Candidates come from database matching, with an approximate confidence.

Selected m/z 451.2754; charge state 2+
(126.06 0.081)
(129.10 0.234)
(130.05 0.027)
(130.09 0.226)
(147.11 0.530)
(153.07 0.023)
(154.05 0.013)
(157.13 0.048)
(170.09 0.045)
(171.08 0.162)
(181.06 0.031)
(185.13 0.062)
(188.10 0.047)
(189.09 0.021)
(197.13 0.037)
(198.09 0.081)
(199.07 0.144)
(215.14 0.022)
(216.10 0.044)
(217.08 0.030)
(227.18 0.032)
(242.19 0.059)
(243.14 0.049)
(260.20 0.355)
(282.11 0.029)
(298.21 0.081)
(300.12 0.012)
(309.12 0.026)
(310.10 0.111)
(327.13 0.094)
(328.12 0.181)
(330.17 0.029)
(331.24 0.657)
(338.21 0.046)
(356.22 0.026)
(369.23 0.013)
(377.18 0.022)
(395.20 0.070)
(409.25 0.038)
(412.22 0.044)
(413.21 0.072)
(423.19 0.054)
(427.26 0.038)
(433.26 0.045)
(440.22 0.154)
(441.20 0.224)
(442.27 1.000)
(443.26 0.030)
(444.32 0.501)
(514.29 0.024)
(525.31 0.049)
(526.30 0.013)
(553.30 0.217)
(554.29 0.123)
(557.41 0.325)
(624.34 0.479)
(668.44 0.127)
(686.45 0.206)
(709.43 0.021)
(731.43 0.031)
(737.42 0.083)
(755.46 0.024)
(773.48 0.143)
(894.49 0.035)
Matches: {"QSQ(deam)LLALK": 0.99}
Molecular formula: C40H72N10O13
Matched intensity: 83%
Backbone bonds with an ion: 7 of 7
Organism: Homo sapiens
Measured neutral mass: 900.536 Da
Residues whose order the peaks leave open: none
Ion assignments:
(126.06 0.081) (none)
(129.10 0.234) (y1-H2O+)
(130.05 0.027) (none)
(130.09 0.226) (y1-NH3+)
(147.11 0.530) (y1+)
(153.07 0.023) (none)
(154.05 0.013) (none)
(157.13 0.048) (int. LA-CO)
(170.09 0.045) (none)
(171.08 0.162) (none)
(181.06 0.031) (none)
(185.13 0.062) (int. LA)
(188.10 0.047) (a2+)
(189.09 0.021) (int. SQ(deam)-CO)
(197.13 0.037) (none)
(198.09 0.081) (b2-H2O+)
(199.07 0.144) (b2-NH3+)
(215.14 0.022) (int. Q(deam)L-CO)
(216.10 0.044) (b2+)
(217.08 0.030) (int. SQ(deam))
(227.18 0.032) (int. LL)
(242.19 0.059) (y2-H2O+)
(243.14 0.049) (int. Q(deam)L)
(260.20 0.355) (y2+)
(282.11 0.029) (none)
(298.21 0.081) (int. LLA)
(300.12 0.012) (none)
(309.12 0.026) (none)
(310.10 0.111) (none)
(327.13 0.094) (b3-H2O+)
(328.12 0.181) (b3-NH3+)
(330.17 0.029) (int. SQ(deam)L)
(331.24 0.657) (y3+)
(338.21 0.046) (none)
(356.22 0.026) (int. Q(deam)LL)
(369.23 0.013) (none)
(377.18 0.022) (none)
(395.20 0.070) (none)
(409.25 0.038) (none)
(412.22 0.044) (none)
(413.21 0.072) (none)
(423.19 0.054) (none)
(427.26 0.038) (int. Q(deam)LLA)
(433.26 0.045) (none)
(440.22 0.154) (b4-H2O+)
(441.20 0.224) (b4-NH3+)
(442.27 1.000) (parent-H2O++)
(443.26 0.030) (none)
(444.32 0.501) (y4+)
(514.29 0.024) (none)
(525.31 0.049) (none)
(526.30 0.013) (none)
(553.30 0.217) (b5-H2O+)
(554.29 0.123) (b5-NH3+)
(557.41 0.325) (y5+)
(624.34 0.479) (b6-H2O+)
(668.44 0.127) (none)
(686.45 0.206) (y6+)
(709.43 0.021) (none)
(731.43 0.031) (none)
(737.42 0.083) (b7-H2O+)
(755.46 0.024) (none)
(773.48 0.143) (y7+)
(894.49 0.035) (none)

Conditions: Species sampled: Homo sapiens. Digestion was done with trypsin. Fragmentation by HCD.